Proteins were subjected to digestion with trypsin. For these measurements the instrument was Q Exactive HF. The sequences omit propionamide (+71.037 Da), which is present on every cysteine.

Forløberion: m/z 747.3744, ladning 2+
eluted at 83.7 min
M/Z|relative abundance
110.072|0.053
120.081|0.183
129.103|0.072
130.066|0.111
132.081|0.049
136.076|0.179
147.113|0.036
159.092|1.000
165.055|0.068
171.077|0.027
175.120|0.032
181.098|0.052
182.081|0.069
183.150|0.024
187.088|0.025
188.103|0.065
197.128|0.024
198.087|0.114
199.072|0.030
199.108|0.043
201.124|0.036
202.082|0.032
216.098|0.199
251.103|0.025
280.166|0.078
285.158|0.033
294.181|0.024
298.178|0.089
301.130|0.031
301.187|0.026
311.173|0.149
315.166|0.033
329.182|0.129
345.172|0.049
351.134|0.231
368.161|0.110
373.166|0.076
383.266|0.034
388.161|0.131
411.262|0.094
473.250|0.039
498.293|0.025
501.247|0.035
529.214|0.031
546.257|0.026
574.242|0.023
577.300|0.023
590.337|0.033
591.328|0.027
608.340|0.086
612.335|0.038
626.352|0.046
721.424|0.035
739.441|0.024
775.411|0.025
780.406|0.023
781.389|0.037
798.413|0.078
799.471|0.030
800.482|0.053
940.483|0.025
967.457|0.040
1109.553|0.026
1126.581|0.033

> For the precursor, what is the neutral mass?
With 1.00728 as the proton mass, (m/z − 1.00728) × 2 = 1492.734 Da.

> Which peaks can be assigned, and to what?
182.08 y1
368.16 y2
216.10 b2
329.18 b3
626.35 b6
739.44 b7
1126.58 b10
198.09 b2-H2O
199.07 b2-NH3
311.17 b3-H2O
608.34 b6-H2O
721.42 b7-H2O
1109.55 b10-NH3
188.10 a2
301.19 a3
181.10 int. PT-H2O
199.11 int. PT
201.12 int. TV
202.08 int. SN
280.17 int. PTV-H2O
298.18 int. PTV
301.13 int. NW
315.17 int. ISN
345.17 int. WW-CO
373.17 int. WW
388.16 int. SNW
411.26 int. LPTV
498.29 int. PTVIS
501.25 int. ISNW
574.24 int. SNWW
612.34 int. PTVISN
136.08 imm(Y)
159.09 imm(W)

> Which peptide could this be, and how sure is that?
NTLPTVISNWWY (prob. 99%)

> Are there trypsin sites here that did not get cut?
There are none.